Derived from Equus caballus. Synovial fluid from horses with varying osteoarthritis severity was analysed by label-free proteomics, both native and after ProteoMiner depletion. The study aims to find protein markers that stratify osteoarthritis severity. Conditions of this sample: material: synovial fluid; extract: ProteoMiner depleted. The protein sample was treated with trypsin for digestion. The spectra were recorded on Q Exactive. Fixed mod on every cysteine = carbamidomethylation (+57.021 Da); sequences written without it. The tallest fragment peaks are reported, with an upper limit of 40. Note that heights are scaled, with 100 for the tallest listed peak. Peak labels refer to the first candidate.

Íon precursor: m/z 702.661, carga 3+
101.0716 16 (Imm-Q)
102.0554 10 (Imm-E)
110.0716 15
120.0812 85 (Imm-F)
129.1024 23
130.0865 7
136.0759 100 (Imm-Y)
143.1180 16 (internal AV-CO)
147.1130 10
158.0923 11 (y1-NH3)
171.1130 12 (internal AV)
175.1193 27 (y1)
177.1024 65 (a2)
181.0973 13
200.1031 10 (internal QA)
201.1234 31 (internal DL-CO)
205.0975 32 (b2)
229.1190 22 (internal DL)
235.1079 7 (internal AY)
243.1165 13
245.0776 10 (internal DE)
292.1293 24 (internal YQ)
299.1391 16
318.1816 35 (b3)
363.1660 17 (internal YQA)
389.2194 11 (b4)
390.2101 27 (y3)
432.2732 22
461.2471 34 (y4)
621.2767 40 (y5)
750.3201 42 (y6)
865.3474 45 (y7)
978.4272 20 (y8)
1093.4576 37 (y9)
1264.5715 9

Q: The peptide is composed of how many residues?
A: Peptide length = 18 residues.

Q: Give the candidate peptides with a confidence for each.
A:
1. GFLAYYQAVDLDECASQR [99%]

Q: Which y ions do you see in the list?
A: y1, y3, y4, y5, y6, y7, y8 and y9.

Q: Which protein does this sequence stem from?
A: Complement C1r subcomponent (C1R, F6Z5L1), residues 134 to 151.

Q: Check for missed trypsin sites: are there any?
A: The peptide contains none.